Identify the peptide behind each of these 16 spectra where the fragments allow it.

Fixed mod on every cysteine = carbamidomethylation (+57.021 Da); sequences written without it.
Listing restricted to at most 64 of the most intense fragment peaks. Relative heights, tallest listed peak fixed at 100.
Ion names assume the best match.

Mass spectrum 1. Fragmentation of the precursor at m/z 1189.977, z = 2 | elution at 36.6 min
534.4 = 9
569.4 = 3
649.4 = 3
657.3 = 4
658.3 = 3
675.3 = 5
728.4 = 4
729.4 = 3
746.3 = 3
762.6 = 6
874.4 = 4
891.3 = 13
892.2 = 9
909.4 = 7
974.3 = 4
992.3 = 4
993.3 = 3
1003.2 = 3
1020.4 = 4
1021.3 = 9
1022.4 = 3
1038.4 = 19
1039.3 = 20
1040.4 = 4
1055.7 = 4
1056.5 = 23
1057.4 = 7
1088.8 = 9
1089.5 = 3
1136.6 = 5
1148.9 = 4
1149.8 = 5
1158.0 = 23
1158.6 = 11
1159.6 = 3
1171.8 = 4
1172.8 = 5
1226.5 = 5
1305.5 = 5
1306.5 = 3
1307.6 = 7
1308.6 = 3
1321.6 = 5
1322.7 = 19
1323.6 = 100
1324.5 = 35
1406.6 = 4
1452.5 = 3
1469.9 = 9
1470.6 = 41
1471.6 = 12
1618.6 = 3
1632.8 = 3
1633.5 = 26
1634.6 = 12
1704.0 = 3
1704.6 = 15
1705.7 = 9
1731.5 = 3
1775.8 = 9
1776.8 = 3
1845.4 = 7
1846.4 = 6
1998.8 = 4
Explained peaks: 534.4 is y(5), 649.4 is y(6), 657.3 is b(7)-H2O, 675.3 is b(7), 728.4 is b(8)-H2O, 746.3 is b(8), 762.6 is y(7), 891.3 is b(9)-H2O, 909.4 is b(9), 1038.4 is b(10)-H2O, 1039.3 is b(10)-NH3, 1040.4 is b(10)-NH3 isotope, 1056.5 is b(10), 1057.4 is b(10) isotope, 1088.8 is y(20) 2+, 1136.6 is b(11)-NH3, 1226.5 is y(11), 1305.5 is y(12)-H2O, 1323.6 is y(12), 1324.5 is y(12) isotope, 1452.5 is y(13)-H2O, 1470.6 is y(13), 1471.6 is y(13) isotope, 1633.5 is y(14), 1634.6 is y(14) isotope, 1704.6 is y(15), 1705.7 is y(15) isotope, 1775.8 is y(16), 1776.8 is y(16) isotope, 1998.8 is b(19)-NH3
Hits:
- SDGTNEAAYM(ox)PGM(diox)EDLDGIGCK (prob. 35%)
Neutral mass: 2377.939 Da

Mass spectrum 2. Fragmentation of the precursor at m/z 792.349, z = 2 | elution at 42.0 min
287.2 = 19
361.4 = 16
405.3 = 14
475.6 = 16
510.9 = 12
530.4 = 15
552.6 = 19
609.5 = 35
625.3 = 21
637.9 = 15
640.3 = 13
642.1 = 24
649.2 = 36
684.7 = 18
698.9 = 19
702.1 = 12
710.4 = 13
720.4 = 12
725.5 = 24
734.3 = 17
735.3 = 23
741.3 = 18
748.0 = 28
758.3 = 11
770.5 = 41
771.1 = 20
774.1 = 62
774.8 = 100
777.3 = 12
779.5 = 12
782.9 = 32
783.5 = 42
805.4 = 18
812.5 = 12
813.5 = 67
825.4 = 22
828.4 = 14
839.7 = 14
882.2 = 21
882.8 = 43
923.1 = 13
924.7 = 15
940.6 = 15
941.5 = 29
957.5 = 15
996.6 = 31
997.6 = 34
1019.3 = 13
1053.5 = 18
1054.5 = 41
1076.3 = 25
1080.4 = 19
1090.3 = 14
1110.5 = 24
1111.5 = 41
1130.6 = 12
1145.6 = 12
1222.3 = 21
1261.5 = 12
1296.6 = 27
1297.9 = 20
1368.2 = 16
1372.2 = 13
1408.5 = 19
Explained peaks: 287.2 is b(3), 405.3 is y(3), 552.6 is y(4), 609.5 is y(5), 649.2 is y(11) 2+, 710.4 is y(6), 735.3 is y(13) 2+, 741.3 is b(7)-H2O, 783.5 is prec-H2O 2+, 825.4 is y(7), 882.8 is y(8), 957.5 is b(9)-H2O, 997.6 is y(9), 1111.5 is y(10)
Hits:
- NTAWNN(deam)GDTGFVMR (prob. 85%)
- NTAWN(deam)NGDTGFVMR (prob. 10%)
The doubt is over which residue is modified.
Explained intensity: 25% | Neutral mass: 1582.683 Da

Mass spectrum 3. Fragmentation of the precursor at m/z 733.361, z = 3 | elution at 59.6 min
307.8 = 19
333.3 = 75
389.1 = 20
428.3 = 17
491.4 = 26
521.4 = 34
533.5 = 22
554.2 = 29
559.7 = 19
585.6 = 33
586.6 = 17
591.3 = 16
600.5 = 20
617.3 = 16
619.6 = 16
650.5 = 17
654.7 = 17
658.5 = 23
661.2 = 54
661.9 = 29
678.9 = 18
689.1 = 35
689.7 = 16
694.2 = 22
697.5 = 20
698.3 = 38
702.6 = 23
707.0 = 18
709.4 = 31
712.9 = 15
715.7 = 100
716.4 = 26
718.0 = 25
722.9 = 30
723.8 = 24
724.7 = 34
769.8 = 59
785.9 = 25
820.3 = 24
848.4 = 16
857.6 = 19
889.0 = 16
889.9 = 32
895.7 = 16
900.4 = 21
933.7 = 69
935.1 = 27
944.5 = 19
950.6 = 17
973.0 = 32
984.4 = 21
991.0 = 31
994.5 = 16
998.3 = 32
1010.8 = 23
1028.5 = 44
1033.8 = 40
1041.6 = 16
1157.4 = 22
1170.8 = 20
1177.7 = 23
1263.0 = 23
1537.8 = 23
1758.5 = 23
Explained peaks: 333.3 is y(3), 389.1 is b(4)-H2O, 521.4 is y(10) 2+, 533.5 is y(5), 585.6 is y(11) 2+, 661.2 is y(6), 678.9 is y(12) 2+, 712.9 is b(12) 2+, 769.8 is b(13) 2+, 889.9 is b(15) 2+, 933.7 is b(16) 2+, 984.4 is y(9), 998.3 is y(17) 2+, 1028.5 is b(8), 1041.6 is y(10), 1157.4 is b(9), 1170.8 is y(11), 1537.8 is b(13)
Hits:
- TTFGYEE(me)WEGPLIQISGEK (prob. 65%)
- TTFGYE(me)EWEGPLIQISGEK (prob. 20%)
The doubt is over which residue is modified.
Neutral mass: 2197.061 Da

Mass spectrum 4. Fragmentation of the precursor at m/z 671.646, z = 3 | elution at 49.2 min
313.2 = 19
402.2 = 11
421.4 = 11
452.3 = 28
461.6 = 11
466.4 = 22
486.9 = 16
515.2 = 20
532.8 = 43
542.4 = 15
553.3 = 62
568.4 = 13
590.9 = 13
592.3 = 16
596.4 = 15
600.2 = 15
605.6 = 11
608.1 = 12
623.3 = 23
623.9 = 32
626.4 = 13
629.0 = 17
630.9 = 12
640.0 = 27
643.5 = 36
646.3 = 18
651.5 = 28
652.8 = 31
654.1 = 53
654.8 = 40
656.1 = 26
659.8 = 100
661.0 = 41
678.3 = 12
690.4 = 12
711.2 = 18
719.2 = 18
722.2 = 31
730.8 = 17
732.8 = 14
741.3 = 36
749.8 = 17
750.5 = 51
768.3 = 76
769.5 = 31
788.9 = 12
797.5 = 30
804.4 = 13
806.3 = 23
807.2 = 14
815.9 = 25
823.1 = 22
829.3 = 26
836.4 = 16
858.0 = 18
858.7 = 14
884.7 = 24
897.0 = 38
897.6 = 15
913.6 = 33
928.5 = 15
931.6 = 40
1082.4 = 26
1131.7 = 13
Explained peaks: 402.2 is b(4), 452.3 is y(3), 466.4 is y(8) 2+, 515.2 is b(5), 532.8 is b(10)-H2O 2+, 553.3 is y(4), 623.3 is b(11) 2+, 640.0 is y(11) 2+, 678.3 is b(6), 711.2 is y(6), 722.2 is b(14)-H2O 2+, 730.8 is b(14) 2+, 749.8 is y(13) 2+, 768.3 is y(7), 769.5 is y(7) isotope, 806.3 is y(14) 2+, 931.6 is y(8), 1082.4 is b(10), 1131.7 is y(10)
Hits:
- SDAQLYGFTVYGSATSW(diox)K (prob. 85%)
Explained intensity: 34% | Neutral mass: 2011.916 Da

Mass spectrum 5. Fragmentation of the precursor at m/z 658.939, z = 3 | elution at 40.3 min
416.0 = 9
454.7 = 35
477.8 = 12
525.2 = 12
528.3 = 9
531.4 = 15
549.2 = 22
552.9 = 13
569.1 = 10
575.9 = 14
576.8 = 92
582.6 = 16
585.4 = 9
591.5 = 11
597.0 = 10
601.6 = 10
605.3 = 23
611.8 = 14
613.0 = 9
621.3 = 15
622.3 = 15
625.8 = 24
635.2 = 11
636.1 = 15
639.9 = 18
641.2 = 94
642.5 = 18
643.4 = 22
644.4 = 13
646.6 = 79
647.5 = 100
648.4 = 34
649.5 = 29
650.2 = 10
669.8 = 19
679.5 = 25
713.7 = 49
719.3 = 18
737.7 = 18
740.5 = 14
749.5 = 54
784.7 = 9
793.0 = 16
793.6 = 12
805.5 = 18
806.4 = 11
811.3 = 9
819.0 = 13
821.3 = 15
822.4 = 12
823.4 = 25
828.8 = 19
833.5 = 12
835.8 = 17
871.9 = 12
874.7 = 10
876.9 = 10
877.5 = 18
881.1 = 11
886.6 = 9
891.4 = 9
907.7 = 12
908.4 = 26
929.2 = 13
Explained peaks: 454.7 is y(7) 2+, 528.3 is y(8) 2+, 549.2 is b(6), 576.8 is y(9) 2+, 679.5 is y(5), 713.7 is y(11) 2+, 749.5 is y(12) 2+, 793.0 is y(13) 2+, 821.3 is y(14) 2+, 823.4 is b(8), 908.4 is y(7)
Hits:
- ADFGSANCPFN(deam)NNNFER (prob. 50%)
- ADFGSANCPFNN(deam)NNFER (prob. 25%)
- ADFGSANCPFNNNN(deam)FER (prob. 10%)
- ADFGSANCPFNNN(deam)NFER (prob. 10%)
The doubt is over which residue is modified.
Neutral mass: 1973.795 Da

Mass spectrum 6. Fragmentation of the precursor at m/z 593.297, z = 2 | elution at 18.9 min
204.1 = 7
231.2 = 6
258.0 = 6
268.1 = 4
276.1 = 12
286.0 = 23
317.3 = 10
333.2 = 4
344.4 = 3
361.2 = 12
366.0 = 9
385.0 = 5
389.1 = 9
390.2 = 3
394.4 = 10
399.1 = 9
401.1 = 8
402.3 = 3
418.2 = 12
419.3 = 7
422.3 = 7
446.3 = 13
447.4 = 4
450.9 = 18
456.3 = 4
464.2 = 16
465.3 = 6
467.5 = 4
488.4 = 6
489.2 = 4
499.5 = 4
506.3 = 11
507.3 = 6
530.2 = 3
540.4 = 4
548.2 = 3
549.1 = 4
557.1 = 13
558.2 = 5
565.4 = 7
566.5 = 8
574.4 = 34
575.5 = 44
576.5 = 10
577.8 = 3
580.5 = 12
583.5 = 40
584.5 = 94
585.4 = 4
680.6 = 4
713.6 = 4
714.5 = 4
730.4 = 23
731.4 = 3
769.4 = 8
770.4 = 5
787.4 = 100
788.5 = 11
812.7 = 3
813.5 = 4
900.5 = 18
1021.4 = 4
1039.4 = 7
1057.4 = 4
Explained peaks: 231.2 is y(2)-NH3, 268.1 is b(3)-H2O, 286.0 is b(3), 366.0 is y(7) 2+, 394.4 is y(8) 2+, 399.1 is b(4), 401.1 is y(4)-H2O, 450.9 is y(9) 2+, 456.3 is b(5), 506.3 is y(5), 584.5 is prec-H2O 2+, 730.4 is y(7), 731.4 is y(7) isotope, 769.4 is y(8)-H2O, 787.4 is y(8), 788.5 is y(8) isotope, 900.5 is y(9), 1021.4 is b(11)-H2O, 1039.4 is b(11)
Hits:
- (fo)-GSLIGHSSGNTK (prob. 85%)
Explained intensity: 49% | Neutral mass: 1184.579 Da

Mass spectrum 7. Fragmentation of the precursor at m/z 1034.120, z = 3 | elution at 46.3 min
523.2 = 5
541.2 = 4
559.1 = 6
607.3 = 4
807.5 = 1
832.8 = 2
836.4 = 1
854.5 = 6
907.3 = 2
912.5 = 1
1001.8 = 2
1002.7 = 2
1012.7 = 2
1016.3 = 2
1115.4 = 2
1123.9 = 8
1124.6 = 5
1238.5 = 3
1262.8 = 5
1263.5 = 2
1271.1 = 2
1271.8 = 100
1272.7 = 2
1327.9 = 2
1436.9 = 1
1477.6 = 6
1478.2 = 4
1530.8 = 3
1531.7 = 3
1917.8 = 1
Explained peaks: 541.2 is b(6)-H2O, 559.1 is b(6), 607.3 is y(5), 807.5 is y(7), 832.8 is y(13) 2+, 854.5 is b(9), 1123.9 is y(18) 2+, 1238.5 is b(22)-H2O 2+, 1262.8 is y(21)-H2O 2+, 1271.8 is y(21) 2+, 1436.9 is b(14), 1477.6 is b(26) 2+
Hits:
- VSSN(deam)GLPPTPDQELCECM(ox)FNSLSCNVK (prob. 55%)
Neutral mass: 3099.338 Da

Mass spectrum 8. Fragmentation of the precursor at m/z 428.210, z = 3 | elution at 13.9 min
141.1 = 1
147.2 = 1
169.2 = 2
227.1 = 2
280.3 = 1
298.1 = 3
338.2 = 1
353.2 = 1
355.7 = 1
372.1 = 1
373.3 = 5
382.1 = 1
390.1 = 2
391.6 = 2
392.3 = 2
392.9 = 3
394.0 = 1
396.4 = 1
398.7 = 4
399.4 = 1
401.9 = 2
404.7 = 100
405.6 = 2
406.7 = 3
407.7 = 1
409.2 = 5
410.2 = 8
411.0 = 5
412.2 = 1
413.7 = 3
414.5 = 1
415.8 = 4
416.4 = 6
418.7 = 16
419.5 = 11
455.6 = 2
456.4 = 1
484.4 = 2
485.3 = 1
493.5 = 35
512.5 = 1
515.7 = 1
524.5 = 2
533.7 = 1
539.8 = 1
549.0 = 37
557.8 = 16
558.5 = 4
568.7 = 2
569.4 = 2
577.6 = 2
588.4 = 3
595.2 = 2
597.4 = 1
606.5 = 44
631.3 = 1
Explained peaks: 169.2 is b(2), 298.1 is b(3), 373.3 is y(3), 404.7 is y(10) 3+, 493.5 is y(8) 2+, 549.0 is y(9)-H2O 2+, 557.8 is y(9) 2+, 568.7 is b(10) 2+, 606.5 is y(10) 2+
Hits:
- APEPEKQ(deam)EPEK (prob. 98%)
Explained intensity: 66% | Neutral mass: 1281.608 Da

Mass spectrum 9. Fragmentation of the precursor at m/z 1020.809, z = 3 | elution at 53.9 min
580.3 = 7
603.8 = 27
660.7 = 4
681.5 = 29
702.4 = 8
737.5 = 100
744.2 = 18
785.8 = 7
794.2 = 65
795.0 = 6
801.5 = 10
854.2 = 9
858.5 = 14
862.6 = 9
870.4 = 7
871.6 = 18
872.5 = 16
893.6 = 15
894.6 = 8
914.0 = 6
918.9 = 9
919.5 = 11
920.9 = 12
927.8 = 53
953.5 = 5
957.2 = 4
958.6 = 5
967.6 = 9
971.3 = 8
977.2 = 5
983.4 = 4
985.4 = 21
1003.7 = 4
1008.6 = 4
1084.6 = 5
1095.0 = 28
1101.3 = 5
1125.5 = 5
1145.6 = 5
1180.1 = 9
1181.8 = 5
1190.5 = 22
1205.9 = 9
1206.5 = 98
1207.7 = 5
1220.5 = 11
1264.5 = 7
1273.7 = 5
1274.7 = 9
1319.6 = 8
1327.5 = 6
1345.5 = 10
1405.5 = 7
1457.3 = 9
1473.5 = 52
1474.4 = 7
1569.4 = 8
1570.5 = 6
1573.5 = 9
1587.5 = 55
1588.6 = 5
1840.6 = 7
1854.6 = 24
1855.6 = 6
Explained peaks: 580.3 is y(5), 603.8 is y(11) 2+, 702.4 is b(7), 737.5 is y(14) 2+ or b(14) 2+, 854.2 is b(9)-H2O, 858.5 is y(16) 2+, 862.6 is b(17)-H2O 2+, 871.6 is b(17) 2+, 893.6 is y(17) 2+ or y(8), 918.9 is b(18)-H2O 2+, 927.8 is b(18) 2+, 958.6 is y(18) 2+, 985.4 is b(10), 1084.6 is b(21) 2+, 1095.0 is y(20) 2+, 1145.6 is b(11), 1180.1 is y(22) 2+, 1190.5 is b(23) 2+, 1206.5 is y(11), 1207.7 is y(11) isotope, 1319.6 is y(12), 1327.5 is b(13)-H2O, 1345.5 is b(13), 1457.3 is b(28) 2+, 1473.5 is y(14) or b(14), 1587.5 is b(15) or y(15), 1854.6 is b(18), 1855.6 is b(18) isotope
Hits:
- LSGE(me)DADGLLCEAQNPGLPSEVITCGESK (prob. 55%)
- LSGED(me)ADGLLCEAQNPGLPSEVITCGESK (prob. 15%)
- LSGEDAD(me)GLLCEAQNPGLPSEVITCGESK (prob. 15%)
The doubt is over which residue is modified.
Species: Verticillium longisporum | Neutral mass: 3059.405 Da

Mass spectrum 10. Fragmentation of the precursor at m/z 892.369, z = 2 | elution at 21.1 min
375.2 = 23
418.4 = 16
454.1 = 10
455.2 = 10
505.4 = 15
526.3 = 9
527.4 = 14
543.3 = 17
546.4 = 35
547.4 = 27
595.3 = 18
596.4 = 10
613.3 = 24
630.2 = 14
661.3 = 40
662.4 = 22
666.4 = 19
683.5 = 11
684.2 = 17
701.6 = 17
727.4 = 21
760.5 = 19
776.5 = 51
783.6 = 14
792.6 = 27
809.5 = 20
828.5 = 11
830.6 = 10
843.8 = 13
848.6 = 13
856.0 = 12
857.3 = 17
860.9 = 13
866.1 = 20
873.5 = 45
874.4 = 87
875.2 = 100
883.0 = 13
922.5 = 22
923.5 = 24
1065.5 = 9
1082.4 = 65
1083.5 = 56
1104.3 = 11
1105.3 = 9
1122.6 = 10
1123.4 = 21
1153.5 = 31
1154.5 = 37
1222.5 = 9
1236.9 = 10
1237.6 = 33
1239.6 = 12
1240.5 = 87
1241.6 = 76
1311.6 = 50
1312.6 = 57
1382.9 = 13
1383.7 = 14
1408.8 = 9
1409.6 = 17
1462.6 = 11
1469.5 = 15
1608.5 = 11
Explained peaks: 375.2 is y(3), 455.2 is b(5)-NH3, 526.3 is b(6)-NH3, 543.3 is b(6), 613.3 is b(7)-NH3, 630.2 is b(7), 683.5 is y(13)-H2O 2+ or b(8)-H2O, 809.5 is y(7), 923.5 is y(8), 1065.5 is y(9)-H2O, 1083.5 is y(9), 1122.6 is b(11), 1154.5 is y(10), 1237.6 is b(12), 1241.6 is y(11), 1312.6 is y(12), 1383.7 is y(13), 1409.6 is b(14), 1462.6 is b(15)-H2O
Hits:
- AQNSAASACNFDGN(deam)AER (prob. 95%)
Explained intensity: 30% | Neutral mass: 1782.723 Da

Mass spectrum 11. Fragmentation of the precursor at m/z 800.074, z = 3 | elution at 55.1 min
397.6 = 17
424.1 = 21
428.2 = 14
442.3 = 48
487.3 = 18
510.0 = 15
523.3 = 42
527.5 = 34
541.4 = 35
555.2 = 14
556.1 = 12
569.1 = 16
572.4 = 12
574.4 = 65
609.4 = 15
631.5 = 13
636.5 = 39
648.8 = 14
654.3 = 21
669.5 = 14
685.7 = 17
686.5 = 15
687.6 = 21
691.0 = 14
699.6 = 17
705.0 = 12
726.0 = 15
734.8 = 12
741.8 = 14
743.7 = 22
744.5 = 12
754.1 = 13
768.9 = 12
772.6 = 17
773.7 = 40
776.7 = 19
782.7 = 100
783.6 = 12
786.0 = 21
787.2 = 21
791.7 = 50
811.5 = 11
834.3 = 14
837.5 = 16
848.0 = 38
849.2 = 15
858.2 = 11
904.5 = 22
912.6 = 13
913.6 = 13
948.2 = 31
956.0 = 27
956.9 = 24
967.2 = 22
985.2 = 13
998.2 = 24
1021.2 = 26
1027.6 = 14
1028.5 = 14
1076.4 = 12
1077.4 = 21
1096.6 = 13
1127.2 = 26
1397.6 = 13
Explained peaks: 487.3 is y(5), 574.4 is y(6), 669.5 is y(7)-H2O, 685.7 is b(14) 2+, 687.6 is y(7), 699.6 is y(14) 2+, 912.6 is b(18) 2+, 913.6 is y(9), 956.0 is b(19) 2+, 1027.6 is y(10), 1076.4 is b(22) 2+
Hits:
- GGHNTDGFDVGNAQNILISGAIVK at M+1 (prob. 35%)
- GGHN(deam)TDGFDVGNAQNILISGAIVK (prob. 15%)
- GGHNTDGFDVGN(deam)AQNILISGAIVK (prob. 10%)
- GGHNTDGFDVGNAQ(deam)NILISGAIVK (prob. 5%)
Neutral mass: 2397.200 Da (M+1 peak)

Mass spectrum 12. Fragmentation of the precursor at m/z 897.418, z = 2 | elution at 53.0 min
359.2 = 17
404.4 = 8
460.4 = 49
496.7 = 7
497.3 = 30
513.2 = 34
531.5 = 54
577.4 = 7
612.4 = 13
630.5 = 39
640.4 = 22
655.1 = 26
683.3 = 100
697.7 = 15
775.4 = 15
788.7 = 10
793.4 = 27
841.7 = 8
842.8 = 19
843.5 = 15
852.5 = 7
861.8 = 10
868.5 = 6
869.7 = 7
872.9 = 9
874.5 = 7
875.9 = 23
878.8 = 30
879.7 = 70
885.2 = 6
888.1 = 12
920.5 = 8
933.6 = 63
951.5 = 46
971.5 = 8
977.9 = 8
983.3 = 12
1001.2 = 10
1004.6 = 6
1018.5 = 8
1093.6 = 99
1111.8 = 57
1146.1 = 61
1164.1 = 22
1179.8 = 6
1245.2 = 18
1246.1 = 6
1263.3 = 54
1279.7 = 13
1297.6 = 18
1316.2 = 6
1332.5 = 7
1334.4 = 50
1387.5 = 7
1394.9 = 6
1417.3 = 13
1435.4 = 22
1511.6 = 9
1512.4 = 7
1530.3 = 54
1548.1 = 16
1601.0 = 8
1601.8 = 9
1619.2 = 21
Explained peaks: 359.2 is y(3), 460.4 is y(4), 497.3 is b(5), 531.5 is y(5), 612.4 is y(6)-H2O, 630.5 is y(6), 640.4 is y(11)-H2O 2+, 655.1 is a(6), 683.3 is b(6), 793.4 is y(7), 843.5 is b(7), 888.1 is prec-H2O 2+, 951.5 is y(9), 983.3 is b(9)-H2O, 1001.2 is b(9), 1111.8 is y(10), 1263.3 is b(11), 1279.7 is y(11)-H2O, 1297.6 is y(11), 1334.4 is b(12), 1435.4 is b(13), 1601.8 is b(15)-H2O
Hits:
- LNGN(-nh3)DWCGTYVATIAR (prob. 35%)
- LN(-nh3)GNDWCGTYVATIAR (prob. 35%)
The doubt is over which residue is modified.
Neutral mass: 1792.821 Da

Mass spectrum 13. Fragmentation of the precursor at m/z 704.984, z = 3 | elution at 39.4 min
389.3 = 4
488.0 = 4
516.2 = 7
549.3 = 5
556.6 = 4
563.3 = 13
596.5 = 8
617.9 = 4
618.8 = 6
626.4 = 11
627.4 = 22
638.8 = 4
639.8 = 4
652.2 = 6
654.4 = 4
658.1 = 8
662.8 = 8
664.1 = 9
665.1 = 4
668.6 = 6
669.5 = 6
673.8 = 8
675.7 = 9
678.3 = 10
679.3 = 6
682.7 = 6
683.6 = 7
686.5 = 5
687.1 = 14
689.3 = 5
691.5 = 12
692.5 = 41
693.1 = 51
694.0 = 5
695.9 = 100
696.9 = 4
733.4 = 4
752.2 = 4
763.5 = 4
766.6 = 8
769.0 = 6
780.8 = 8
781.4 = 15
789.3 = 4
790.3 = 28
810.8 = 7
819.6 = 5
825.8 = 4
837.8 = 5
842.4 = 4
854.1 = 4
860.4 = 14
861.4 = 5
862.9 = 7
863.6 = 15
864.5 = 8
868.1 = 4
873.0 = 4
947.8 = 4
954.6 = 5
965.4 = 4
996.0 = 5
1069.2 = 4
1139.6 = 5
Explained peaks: 389.3 is y(3), 549.3 is y(4), 627.4 is y(10) 2+, 675.7 is b(11) 2+, 692.5 is y(5), 763.5 is y(6), 781.4 is y(12)-H2O 2+, 790.3 is y(12) 2+, 842.4 is b(7)-H2O, 860.4 is b(7), 861.4 is b(7) isotope, 1139.6 is y(9)
Hits:
- FATTIYYNCDTAE(me)CTLR (prob. 85%)
Explained intensity: 25% | Neutral mass: 2111.930 Da

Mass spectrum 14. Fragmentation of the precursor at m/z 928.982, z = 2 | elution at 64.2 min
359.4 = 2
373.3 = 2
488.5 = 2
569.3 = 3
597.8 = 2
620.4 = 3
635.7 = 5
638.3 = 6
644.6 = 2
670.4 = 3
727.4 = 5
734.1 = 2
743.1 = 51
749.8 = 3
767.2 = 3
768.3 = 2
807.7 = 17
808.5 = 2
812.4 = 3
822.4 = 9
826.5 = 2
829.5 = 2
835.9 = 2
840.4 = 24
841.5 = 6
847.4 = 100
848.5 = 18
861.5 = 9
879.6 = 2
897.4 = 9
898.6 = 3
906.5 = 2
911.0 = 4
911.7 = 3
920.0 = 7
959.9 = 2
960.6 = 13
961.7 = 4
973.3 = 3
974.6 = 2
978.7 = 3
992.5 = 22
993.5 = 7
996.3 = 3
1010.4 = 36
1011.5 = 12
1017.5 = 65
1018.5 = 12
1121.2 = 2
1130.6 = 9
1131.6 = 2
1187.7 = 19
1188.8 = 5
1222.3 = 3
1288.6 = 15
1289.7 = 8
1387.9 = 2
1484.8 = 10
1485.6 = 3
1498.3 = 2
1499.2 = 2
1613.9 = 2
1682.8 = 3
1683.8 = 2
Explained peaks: none
Hits: unknown
Neutral mass: 1855.949 Da

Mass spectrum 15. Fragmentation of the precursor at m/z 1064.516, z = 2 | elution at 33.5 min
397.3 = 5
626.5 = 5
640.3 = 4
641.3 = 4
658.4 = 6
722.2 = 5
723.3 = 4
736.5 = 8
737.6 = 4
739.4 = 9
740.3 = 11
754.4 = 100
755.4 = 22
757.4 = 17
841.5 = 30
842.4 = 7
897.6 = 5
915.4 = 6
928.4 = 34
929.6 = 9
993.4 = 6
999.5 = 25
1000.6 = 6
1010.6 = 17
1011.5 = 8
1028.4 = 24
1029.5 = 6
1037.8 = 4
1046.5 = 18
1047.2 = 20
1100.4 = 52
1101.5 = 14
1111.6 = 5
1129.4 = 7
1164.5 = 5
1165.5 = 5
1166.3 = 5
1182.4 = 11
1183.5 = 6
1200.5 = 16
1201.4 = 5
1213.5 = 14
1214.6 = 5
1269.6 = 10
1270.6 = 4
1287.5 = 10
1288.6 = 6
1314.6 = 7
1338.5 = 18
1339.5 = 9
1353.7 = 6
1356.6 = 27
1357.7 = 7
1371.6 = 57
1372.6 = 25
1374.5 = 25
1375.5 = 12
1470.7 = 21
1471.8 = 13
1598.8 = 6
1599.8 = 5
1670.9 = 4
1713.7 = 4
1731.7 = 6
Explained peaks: 397.3 is y(3), 739.4 is b(7)-H2O, 740.3 is b(7)-NH3, 754.4 is y(6), 755.4 is y(6) isotope, 757.4 is b(7), 841.5 is y(7), 842.4 is y(7) isotope, 897.6 is b(9)-H2O, 915.4 is b(9), 928.4 is y(8), 929.6 is y(8) isotope, 999.5 is y(9), 1000.6 is y(9) isotope, 1010.6 is b(10)-H2O, 1028.4 is b(10), 1029.5 is b(10) isotope, 1100.4 is y(10), 1101.5 is y(10) isotope, 1111.6 is b(11)-H2O, 1129.4 is b(11), 1182.4 is b(12)-H2O, 1200.5 is b(12), 1201.4 is b(12) isotope, 1213.5 is y(11), 1214.6 is y(11) isotope, 1269.6 is b(13)-H2O, 1287.5 is b(13), 1288.6 is b(13) isotope, 1314.6 is y(12), 1353.7 is y(13)-H2O, 1356.6 is b(14)-H2O, 1371.6 is y(13), 1372.6 is y(13) isotope, 1374.5 is b(14), 1375.5 is b(14) isotope, 1470.7 is y(14), 1670.9 is y(16), 1713.7 is b(17)-H2O, 1731.7 is b(17)
Hits:
- SQNQAQ(deam)VGTLTASSPPYSYK (prob. 40%)
- SQN(deam)QAQVGTLTASSPPYSYK (prob. 20%)
- SQNQ(deam)AQVGTLTASSPPYSYK (prob. 20%)
- SQ(deam)NQAQVGTLTASSPPYSYK (prob. 15%)
The doubt is over which residue is modified.
Neutral mass: 2127.017 Da

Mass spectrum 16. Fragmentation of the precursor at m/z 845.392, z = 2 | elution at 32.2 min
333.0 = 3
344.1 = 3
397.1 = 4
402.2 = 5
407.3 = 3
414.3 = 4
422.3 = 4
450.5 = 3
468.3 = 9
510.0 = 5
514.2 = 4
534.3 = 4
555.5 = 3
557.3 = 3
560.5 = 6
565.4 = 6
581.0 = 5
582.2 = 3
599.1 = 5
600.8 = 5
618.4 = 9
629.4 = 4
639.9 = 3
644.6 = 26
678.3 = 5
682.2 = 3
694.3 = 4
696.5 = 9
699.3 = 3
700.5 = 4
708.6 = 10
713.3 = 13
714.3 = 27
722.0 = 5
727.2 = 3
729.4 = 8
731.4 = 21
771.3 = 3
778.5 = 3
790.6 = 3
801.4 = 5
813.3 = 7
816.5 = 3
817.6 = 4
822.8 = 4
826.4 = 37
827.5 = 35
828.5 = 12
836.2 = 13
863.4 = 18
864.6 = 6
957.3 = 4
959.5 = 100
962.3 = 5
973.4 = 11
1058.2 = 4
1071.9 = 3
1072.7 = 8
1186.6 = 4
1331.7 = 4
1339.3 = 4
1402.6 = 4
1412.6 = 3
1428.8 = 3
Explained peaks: 618.4 is y(5) or b(6), 713.3 is b(7)-H2O, 714.3 is b(7)-NH3, 731.4 is b(7), 828.5 is b(8), 836.2 is prec-H2O 2+, 959.5 is y(8), 1072.7 is y(9), 1331.7 is b(12), 1402.6 is b(13)
Hits:
- GESE(me)SNIPEDCVAIR (prob. 60%)
- GE(me)SESNIPEDCVAIR (prob. 25%)
The doubt is over which residue is modified.
Neutral mass: 1688.769 Da

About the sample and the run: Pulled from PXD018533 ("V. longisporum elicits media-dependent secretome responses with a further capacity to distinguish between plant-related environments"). Material from Verticillium longisporum was analysed. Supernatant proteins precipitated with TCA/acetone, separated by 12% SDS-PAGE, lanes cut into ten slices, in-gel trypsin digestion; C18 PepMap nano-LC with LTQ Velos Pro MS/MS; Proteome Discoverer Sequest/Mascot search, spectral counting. Experimental condition: strain: Vl43; material: culture supernatant (exoproteome); medium: simulated xylem medium; time: 4 days in test medium after 4 days pre-culture. Enzyme: trypsin. Instrument: LTQ Orbitrap Velos (fragmentation by CID). The fragment scans are low resolution (about ±0.5 m/z).